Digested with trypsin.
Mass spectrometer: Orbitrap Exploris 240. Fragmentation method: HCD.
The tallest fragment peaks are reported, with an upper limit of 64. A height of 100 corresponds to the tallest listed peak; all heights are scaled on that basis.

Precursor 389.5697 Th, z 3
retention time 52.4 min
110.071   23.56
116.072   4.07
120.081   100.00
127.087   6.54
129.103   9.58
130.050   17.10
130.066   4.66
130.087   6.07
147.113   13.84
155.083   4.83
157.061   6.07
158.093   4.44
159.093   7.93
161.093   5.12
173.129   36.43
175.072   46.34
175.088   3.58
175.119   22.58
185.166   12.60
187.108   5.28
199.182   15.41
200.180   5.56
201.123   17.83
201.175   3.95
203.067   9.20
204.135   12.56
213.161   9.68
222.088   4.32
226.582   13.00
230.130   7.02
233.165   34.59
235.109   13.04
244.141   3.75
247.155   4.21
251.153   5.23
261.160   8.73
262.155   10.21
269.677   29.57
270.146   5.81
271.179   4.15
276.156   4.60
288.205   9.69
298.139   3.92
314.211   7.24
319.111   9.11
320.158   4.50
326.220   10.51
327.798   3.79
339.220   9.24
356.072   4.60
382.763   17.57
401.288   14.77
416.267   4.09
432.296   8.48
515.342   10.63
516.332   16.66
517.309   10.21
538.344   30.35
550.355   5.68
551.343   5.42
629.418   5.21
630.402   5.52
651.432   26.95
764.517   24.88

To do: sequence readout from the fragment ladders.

Neutral precursor mass: 1165.687 Da, from m/z 389.5697 at charge 3+.

y-ion ladder, read starting at the C-terminus, from H2O plus a proton (19.018):
y1 175.119: +156.101 = R
y2 288.205: +113.086 = L/I
y3 401.288: +113.083 = L/I
y4 538.344: +137.056 = H
y5 651.432: +113.088 = L/I
y6 764.517: +113.085 = L/I
From the end of the y ladder to the whole peptide (MH+): 402.18 = an unresolved gap

Result: [402.18 Da]LLHLLR, incomplete where a mass is shown. Each L may be isoleucine.

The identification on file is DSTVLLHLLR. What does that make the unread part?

- DSTV: calculated 402.175, observed 402.18
The whole peptide comes to 1165.682 Da, against 1165.687 measured.

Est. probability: 0.99
Assignments: 175.072 (a_2), 538.344 (y_4), 269.677 (y_4++), 651.432 (y_5), 764.517 (y_6), 110.071 (Imm-H), 175.119 (y_1), 382.763 (y_6++), 401.288 (y_3), 326.220 (y_5++), 288.205 (y_2), 203.067 (b_2), 432.296 (y_7++), 158.093 (y_1-NH3), 271.179 (y_2-NH3)